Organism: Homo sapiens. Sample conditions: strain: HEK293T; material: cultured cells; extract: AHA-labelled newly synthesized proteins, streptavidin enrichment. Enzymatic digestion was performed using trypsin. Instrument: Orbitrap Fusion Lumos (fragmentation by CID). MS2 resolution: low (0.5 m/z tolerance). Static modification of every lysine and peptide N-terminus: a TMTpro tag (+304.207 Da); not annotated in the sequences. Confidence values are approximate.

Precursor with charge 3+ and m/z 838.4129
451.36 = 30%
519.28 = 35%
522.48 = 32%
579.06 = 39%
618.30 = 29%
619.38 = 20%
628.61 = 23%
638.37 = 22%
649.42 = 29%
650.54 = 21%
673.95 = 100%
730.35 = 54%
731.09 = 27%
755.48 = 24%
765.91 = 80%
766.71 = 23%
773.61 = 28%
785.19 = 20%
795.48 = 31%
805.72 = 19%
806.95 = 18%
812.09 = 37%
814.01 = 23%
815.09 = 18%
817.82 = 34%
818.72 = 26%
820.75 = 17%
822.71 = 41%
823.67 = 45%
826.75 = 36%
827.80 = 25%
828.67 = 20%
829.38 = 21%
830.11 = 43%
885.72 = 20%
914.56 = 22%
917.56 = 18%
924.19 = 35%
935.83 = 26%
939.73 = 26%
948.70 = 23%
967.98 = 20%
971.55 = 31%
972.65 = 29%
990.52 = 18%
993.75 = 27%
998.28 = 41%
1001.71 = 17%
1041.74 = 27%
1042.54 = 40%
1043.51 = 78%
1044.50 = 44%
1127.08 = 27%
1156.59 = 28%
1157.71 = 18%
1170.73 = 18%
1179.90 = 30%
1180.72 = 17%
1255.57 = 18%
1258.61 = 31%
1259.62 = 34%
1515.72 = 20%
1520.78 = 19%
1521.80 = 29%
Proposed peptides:
  ESYTEEIVSEAESHVSGISR (confidence 99%)
PTMs: only the fixed ones | Elemental formula: C100[13C]7H170N26[15N]2O41 | Monoisotopic mass: 2512.2254 Da | Bond coverage: 10 of 19 | Protein: Deoxynucleotidyltransferase terminal-interacting protein 2 (DNTTIP2, Q5QJE6) | Protein positions: 133-152 | Organism: Homo sapiens | Neutral mass: 2512.217 Da | Order not fixed by the main ion series: E1-E5, S9-E10, E12-S13, G17-R20
What each peak is: y5+ (519.28) | y6+ (618.30) | y7+ (755.48) | b5+ (914.56) | b14++ (948.70) | y9+ (971.55) | b15++ (998.28) | b16++ (1041.74) | y10+ (1042.54) | b6+ (1043.51) | b6+ isotope (1044.50) | b7+ (1156.59) | b7+ isotope (1157.71) | b8+ (1255.57) | y12+ (1258.61)